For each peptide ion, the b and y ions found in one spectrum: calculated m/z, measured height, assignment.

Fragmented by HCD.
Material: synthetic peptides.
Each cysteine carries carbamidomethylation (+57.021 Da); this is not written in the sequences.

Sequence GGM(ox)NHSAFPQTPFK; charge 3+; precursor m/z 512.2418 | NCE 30
115.050	3	b2
147.113	12	y1
262.086	2	b3
294.181	4	y2
336.132	7	b7++
359.200	70	y6++
391.234	31	y3
409.666	4	b8++
432.734	5	y7++
458.193	3	b9++
492.282	23	y4
600.219	3	b6
620.340	14	y5
637.320	8	y11++
671.257	37	b7
710.838	4	y12++
717.393	100	y6
818.325	26	b8
864.461	4	y7
935.499	2	y8

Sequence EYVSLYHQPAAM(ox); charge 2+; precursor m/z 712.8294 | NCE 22
166.053	71	y1
237.090	68	y2
293.113	69	b2
308.127	6	y3
392.182	24	b3
405.180	42	y4
473.726	4	y8++
479.214	9	b4
517.242	12	y9++
533.239	11	y5
566.776	24	y10++
592.298	9	b5
594.788	4	b10++
630.306	8	b11++
648.308	4	y11++
670.298	30	y6
755.361	4	b6
833.361	81	y7
892.420	8	b7
946.445	27	y8
1020.479	28	b8
1033.477	100	y9
1117.531	4	b9
1132.546	41	y10
1188.568	35	b10
1259.605	38	b11

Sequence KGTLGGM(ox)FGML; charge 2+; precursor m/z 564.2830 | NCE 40
132.102	100	y1
186.124	9	b2
257.653	3	b6++
263.142	21	y2
287.171	4	b3
320.164	2	y3
331.171	40	b7++
400.255	8	b4
433.215	5	b9++
457.277	6	b5
514.298	63	b6
661.334	90	b7
865.424	29	b9
996.464	3	b10

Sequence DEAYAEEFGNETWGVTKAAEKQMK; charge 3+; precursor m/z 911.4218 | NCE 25
136.075	9	immonium Y
245.077	51	b2
316.114	83	b3
406.212	5	y3
479.177	28	b4
517.787	4	y9++
534.307	3	y4
550.214	17	b5
595.832	6	y11++
679.257	8	b6
739.395	5	y13++
803.917	6	y14++
805.424	4	y7
808.300	8	b7
860.938	11	y15++
889.449	72	y16++
955.368	4	b8
962.983	68	y17++
1027.504	55	y18++
1034.566	5	y9
1092.026	77	y19++
1127.544	100	y20++
1209.076	33	y21++
1244.594	5	y22++

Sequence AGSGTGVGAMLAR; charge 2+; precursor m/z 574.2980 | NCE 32
129.066	6	b2
175.119	12	y1
216.098	6	b3
246.156	7	y2
273.119	6	b4
359.240	7	y3
374.167	4	b5
387.718	1	y8++
431.188	1	b6
490.281	12	y4
530.257	4	b7
561.318	12	y5
618.339	100	y6
717.408	22	y7
774.429	62	y8
875.477	17	y9
932.498	15	y10
1019.530	4	y11

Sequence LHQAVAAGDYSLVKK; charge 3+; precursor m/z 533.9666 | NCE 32
147.113	22	y1
251.150	90	b2
275.161	5	b5++
275.208	43	y2
310.679	5	b6++
346.198	3	b7++
369.231	36	y6++
374.276	25	y3
379.209	40	b3
426.745	16	y7++
432.222	3	b9++
450.246	69	b4
455.256	36	y8++
487.360	28	y4
490.774	32	y9++
526.293	11	y10++
549.314	67	b5
574.392	86	y5
575.827	4	y11++
620.352	100	b6
675.375	9	y13++
691.389	19	b7
737.456	55	y6
743.904	3	y14++
748.410	14	b8
852.483	28	y7
863.437	34	b9
909.504	96	y8
980.541	46	y9
1051.578	39	y10
1150.647	12	y11

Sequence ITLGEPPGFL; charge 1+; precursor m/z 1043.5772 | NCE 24
433.245	1	y4
514.287	3	b5
530.297	100	y5
611.340	4	b6
659.340	1	y6
708.393	1	b7
716.361	2	y7
765.414	3	b8
829.445	3	y8
912.483	11	b9

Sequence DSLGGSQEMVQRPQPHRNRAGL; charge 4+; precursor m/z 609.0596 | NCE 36
132.102	1	y1
189.123	1	y2
203.066	9	b2
316.150	1	b3
343.706	1	y6++
373.172	1	b4
460.762	1	y8++
477.268	1	y12+++
510.290	1	y13+++
524.792	1	y9++
530.305	1	y5
553.971	3	y14+++
573.318	3	y10++
596.985	3	y15+++
639.671	4	y16+++
668.682	7	y17+++
687.689	23	y18+++
706.696	100	y19+++
715.398	1	y12++
744.391	14	y20+++
764.932	1	y13++
773.401	1	y21+++
830.452	1	y14++
894.974	1	y15++
1059.540	1	y19++

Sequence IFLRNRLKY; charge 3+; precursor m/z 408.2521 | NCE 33
182.081	6	y1
261.160	3	b2
310.176	2	y2
400.748	3	b6++
481.798	21	y7++
521.338	9	b8++
530.345	11	b4
555.333	100	y8++
693.404	3	y5